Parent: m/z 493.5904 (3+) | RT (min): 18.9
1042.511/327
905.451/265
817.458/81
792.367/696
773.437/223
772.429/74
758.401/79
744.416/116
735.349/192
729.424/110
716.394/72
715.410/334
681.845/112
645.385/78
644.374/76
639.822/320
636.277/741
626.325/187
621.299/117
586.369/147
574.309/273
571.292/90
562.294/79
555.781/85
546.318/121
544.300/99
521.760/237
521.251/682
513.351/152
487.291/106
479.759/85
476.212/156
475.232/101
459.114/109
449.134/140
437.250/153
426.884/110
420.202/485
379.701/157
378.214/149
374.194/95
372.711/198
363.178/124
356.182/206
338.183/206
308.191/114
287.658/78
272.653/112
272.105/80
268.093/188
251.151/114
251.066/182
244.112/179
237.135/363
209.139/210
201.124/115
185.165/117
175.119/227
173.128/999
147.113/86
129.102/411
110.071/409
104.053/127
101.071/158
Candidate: TVHVHLGVDTGMGR
Confidence: 0.99
Competing matches: none
Formula: C62H103N21O19S | Calculated monoisotopic mass: 1477.7460 Da | Error: +2.3 ppm | Backbone bonds with an ion: 11 of 13 | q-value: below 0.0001 | Protein: Alanine racemase (Amuc_1850, B2UN53) | Residues: 124-137 | Protein's organism: Akkermansia muciniphila | Neutral mass: 1477.749 Da | Order taken from the database: T1-V2, M12-G13
Explained peaks: 173.128 = a2, 636.277 = y6, 792.367 = y8, 521.251 = y5, 420.202 = y4, 110.071 = imm H, 237.135 = int(VH), 1042.511 = y10, 639.822 = y12 2+, 574.309 = b5, 905.451 = y9, 521.760 = y10 2+, 175.119 = y1, 209.139 = int(VH-CO), 338.183 = b3, 372.711 = b7 2+, 735.349 = y7, 437.250 = b4, 104.053 = imm M, 363.178 = y3, 546.318 = a5, 744.416 = b7, 201.124 = b2, 251.151 = int(HL), 426.884 = y12 3+, 374.194 = int(HVH), 571.292 = y11 2+, 479.759 = b9 2+, 287.658 = b5 2+

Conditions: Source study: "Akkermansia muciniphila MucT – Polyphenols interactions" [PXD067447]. Sample species: Akkermansia muciniphila ATCC BAA-835. Sample details: strain: MucT (ATCC BAA-835); material: cells; medium: basal medium; treatment: vehicle control; time: 12 h. Proteolysis: trypsin. Setup: Orbitrap Exploris 480, HCD.